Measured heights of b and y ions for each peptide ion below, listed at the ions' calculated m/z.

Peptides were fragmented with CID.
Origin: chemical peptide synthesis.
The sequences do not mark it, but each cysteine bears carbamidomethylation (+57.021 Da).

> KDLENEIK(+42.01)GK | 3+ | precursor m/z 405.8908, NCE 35
147.113	1	y1
187.624	2	y3++
204.134	12	y2
244.129	19	b2
300.653	4	b5++
308.687	2	y5++
357.213	7	b3
365.708	67	y6++
374.240	100	y3
421.716	25	b7++
430.230	1	y7++
486.256	18	b4
487.324	62	y4
506.769	16	b8++
535.280	2	b9++
544.285	3	y9++
600.299	10	b5
616.366	5	y5
729.341	32	b6
730.409	9	y6

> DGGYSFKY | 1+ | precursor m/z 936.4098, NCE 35
310.176	17	y2
393.140	4	b4
457.245	16	y3
480.173	8	b5
544.277	20	y4
627.241	27	b6
707.340	7	y5
755.336	24	b7
764.361	11	y6
821.383	100	y7

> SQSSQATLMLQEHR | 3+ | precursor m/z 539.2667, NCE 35
216.098	8	b2
518.221	4	b5
549.790	2	y9++
569.279	1	y4
613.819	2	y10++
657.335	17	y11++
682.363	1	y5
700.851	100	y12++

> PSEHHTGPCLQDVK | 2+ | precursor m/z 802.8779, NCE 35
246.181	14	y2
314.135	4	b3
361.208	6	y3
451.194	13	b4
489.267	5	y4
558.748	2	b10++
577.785	3	y10++
588.253	25	b5
602.351	7	y5
622.777	6	b11++
646.314	32	y11++
680.291	100	b12++
689.300	24	b6
710.836	12	y12++
729.825	79	b13++
746.322	12	b7
754.352	11	y13++
762.381	3	y6
843.374	1	b8
859.434	20	y7
916.456	53	y8
1003.405	4	b9
1017.503	56	y9
1116.489	11	b10
1154.562	45	y10
1244.548	13	b11
1291.621	8	y11
1359.575	61	b12
1458.643	2	b13

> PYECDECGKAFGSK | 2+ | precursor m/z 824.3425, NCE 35
234.145	2	y2
261.123	13	b2
291.166	19	y3
390.166	25	b3
438.235	33	y4
492.234	2	y9++
509.272	50	y5
549.748	2	y10++
550.197	17	b4
570.210	2	b9++
605.729	2	b10++
629.763	21	y11++
637.367	12	y6
665.224	66	b5
679.263	3	b11++
694.388	100	y7
707.774	1	b12++
751.290	8	b13++
775.816	77	y13++
794.266	20	b6
854.419	45	y8
954.297	12	b7
983.461	72	y9
1011.318	5	b8
1098.488	42	y10
1139.413	37	b9
1210.450	25	b10
1258.519	62	y11
1357.519	34	b11
1387.562	37	y12
1414.540	10	b12
1501.572	8	b13
1550.625	4	y13

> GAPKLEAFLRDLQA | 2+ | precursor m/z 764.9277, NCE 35
226.119	2	b3
331.198	1	y3
354.214	1	b4
467.298	6	b5
542.319	3	b10++
588.325	1	y10++
596.340	7	b6
599.833	8	b11++
602.326	11	y5
652.372	9	y11++
656.375	48	b12++
667.377	7	b7
700.898	59	y12++
715.410	19	y6
720.404	100	b13++
736.417	8	y13++
814.446	4	b8
862.478	9	y7
927.530	4	b9
933.515	16	y8
1062.558	16	y9
1083.631	4	b10
1175.642	12	y10
1198.658	5	b11
1311.742	7	b12

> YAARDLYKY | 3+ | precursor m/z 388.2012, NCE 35
182.081	3	y1
235.108	10	b2
289.140	1	b5++
310.176	1	y2
345.682	1	b6++
429.229	1	y6++
464.748	100	y7++
473.239	6	y3
491.261	3	b8++
500.267	72	y8++
690.357	2	b6

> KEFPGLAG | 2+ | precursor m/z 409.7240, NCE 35
147.076	8	y2
258.145	3	b2
317.182	1	y4
336.689	7	b6++
372.208	100	b7++
405.213	4	b3
414.235	5	y5
502.266	2	b4
559.287	2	b5
561.303	3	y6
672.372	41	b6
743.409	4	b7

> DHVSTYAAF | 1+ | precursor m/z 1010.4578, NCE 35
352.162	7	b3
439.194	2	b4
540.241	2	b5
572.271	1	y5
659.304	4	y6
703.305	17	b6
758.372	3	y7
774.342	53	b7
845.379	100	b8
895.431	6	y8